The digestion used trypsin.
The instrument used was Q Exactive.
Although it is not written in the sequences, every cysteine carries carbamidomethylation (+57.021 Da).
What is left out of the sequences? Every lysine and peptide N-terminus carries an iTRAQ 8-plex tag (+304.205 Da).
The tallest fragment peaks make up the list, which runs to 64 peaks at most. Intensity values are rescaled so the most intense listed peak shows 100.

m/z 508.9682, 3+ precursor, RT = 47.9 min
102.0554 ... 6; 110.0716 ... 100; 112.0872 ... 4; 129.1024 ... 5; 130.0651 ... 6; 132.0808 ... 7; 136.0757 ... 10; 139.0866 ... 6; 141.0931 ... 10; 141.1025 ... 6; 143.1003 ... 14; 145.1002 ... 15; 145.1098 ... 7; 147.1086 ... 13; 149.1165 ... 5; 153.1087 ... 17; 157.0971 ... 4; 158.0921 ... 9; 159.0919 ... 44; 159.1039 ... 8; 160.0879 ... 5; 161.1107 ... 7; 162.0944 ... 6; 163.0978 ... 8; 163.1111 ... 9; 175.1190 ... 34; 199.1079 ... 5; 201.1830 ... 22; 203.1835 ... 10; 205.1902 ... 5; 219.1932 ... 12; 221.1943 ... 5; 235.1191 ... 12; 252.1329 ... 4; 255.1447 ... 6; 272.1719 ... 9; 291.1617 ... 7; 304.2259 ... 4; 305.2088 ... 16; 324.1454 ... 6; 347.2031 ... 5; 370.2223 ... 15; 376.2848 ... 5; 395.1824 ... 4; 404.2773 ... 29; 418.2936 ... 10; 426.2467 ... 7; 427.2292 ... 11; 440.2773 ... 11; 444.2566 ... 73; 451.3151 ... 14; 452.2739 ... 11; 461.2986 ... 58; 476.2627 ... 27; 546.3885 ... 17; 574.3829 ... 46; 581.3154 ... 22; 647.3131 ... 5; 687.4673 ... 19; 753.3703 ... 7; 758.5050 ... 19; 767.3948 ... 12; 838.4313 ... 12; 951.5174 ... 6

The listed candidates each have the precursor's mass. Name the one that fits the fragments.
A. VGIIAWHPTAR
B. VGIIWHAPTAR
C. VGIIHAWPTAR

A. In terms of matched b and y ions, the counts are 14 for A, 10 for B and 10 for C.

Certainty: very strong, 99%
Peak annotations: H immonium (110.0716); R-17 immonium (112.0872); y1-17 (158.0921); W immonium (159.0919); y1 (175.1190); int. PT (199.1079); int. HP (235.1191); y5^2+ (291.1617); int. WH (324.1454); y3 (347.2031); a1 (376.2848); int. AWH (395.1824); b1 (404.2773); y4-18 (426.2467); y4-17 (427.2292); y4 (444.2566); b2 (461.2986); y8^2+ (476.2627); a3 (546.3885); b3 (574.3829); y5 (581.3154); b4 (687.4673); b5 (758.5050); y6 (767.3948); y7 (838.4313); y8 (951.5174)